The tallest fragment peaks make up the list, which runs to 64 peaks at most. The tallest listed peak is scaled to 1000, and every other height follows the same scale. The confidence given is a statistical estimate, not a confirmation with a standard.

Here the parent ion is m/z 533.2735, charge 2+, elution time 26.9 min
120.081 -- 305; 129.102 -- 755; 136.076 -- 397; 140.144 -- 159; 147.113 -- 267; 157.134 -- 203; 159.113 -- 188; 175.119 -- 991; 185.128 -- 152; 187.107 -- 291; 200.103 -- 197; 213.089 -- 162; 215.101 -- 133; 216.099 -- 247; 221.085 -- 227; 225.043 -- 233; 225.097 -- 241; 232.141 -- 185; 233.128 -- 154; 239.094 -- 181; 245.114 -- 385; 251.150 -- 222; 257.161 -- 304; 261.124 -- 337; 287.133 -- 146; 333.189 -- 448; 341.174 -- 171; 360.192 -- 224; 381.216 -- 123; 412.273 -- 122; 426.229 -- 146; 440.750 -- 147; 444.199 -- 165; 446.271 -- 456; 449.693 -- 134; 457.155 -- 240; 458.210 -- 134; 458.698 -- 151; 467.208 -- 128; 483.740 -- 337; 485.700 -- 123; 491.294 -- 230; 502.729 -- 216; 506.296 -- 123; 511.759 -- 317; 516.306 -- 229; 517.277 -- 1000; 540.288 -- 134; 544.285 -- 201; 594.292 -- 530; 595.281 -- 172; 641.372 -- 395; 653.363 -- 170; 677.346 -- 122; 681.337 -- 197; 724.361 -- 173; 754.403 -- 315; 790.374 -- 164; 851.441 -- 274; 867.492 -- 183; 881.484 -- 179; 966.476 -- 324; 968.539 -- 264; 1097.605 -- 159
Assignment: VDGLHYFSK [almost certain]
Formula: C50H72N12O14
Precursor error: +3.1 ppm
Bonds covered: 6 of 8
Measured neutral mass: 1064.532 Da
Peak assignments: immonium F 120.081 | y_1-H2O 129.102 | immonium Y 136.076 | y_1 147.113 | a_2 187.107 | b_2 215.101 | y_5(2+) 341.174 | y_3 381.216 | y_7(2+) 426.229 | y_8(2+) 483.740 | y_4 544.285 | y_5 681.337 | y_7 851.441 | y_8 966.476

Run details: Digestion of the proteins employed trypsin. The spectra come from LTQ Orbitrap Elite, and fragmentation was by HCD.